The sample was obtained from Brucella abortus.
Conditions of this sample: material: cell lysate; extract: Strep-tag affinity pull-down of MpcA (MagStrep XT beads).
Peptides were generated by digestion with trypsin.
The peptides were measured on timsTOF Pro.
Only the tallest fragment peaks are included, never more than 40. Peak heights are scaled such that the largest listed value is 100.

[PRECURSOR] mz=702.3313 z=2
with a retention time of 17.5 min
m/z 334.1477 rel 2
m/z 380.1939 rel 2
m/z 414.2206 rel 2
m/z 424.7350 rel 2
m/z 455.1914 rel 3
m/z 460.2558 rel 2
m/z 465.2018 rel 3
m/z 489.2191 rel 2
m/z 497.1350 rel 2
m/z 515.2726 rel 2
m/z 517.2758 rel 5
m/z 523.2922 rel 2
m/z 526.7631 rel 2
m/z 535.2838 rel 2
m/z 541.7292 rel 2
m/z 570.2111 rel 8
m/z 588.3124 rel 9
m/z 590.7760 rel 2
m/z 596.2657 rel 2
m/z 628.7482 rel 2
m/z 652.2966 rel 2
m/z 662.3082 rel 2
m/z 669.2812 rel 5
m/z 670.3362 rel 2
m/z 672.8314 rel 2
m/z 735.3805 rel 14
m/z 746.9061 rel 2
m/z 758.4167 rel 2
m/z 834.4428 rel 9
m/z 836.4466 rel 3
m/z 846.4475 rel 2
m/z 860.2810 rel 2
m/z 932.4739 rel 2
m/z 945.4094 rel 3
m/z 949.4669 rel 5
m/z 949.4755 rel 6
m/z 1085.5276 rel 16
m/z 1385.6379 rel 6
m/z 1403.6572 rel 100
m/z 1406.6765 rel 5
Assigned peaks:
460.26	y4
517.28	y5
588.31	y6
735.38	y7
834.44	y8
949.48	y9
455.19	b4
570.21	b5
669.28	b6
1403.66	p
First choice: TSEHDVFAGPSTR
Assignment confidence: 0.99
PTMs: none; Chemical formula: C59H90N18O22; Calculated monoisotopic mass: 1402.6477 Da; Precursor mass error: +0.2 ppm; Share of listed intensity explained: 66%; Backbone bonds with an ion: 6 of 12; Protein: Electron transfer flavoprotein-ubiquinone oxidoreductase (BruAb1_0640, Q57EB9); Position in protein: 486-498; Taxon: Brucella abortus; Neutral mass: 1402.648 Da; Residues whose order the peaks leave open: T1-H4, P10-R13